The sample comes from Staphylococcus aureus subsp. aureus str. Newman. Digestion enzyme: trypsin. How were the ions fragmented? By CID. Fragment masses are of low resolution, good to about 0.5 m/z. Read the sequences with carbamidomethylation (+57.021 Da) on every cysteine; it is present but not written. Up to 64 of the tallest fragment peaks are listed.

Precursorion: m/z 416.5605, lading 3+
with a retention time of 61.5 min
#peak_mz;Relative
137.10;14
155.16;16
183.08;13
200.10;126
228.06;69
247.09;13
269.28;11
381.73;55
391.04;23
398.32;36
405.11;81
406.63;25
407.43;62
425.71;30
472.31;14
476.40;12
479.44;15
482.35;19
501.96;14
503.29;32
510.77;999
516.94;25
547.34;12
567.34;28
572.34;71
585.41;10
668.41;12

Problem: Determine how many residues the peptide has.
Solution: Residue count: 12.

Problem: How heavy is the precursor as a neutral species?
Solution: By the relation M = (m/z − 1.00728) × 3, M is 1246.660 Da.

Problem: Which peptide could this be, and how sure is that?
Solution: NIGIMAHIDAGK(+8)
Assignment confidence: confident
Alternatives: -

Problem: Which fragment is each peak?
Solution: {"510.77": "y10^2", "200.10": "a2 or y4^2", "228.06": "b2", "567.34": "y11^2"}

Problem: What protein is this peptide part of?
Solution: Elongation factor G (fusA, A6QEJ9), residues 12 to 23.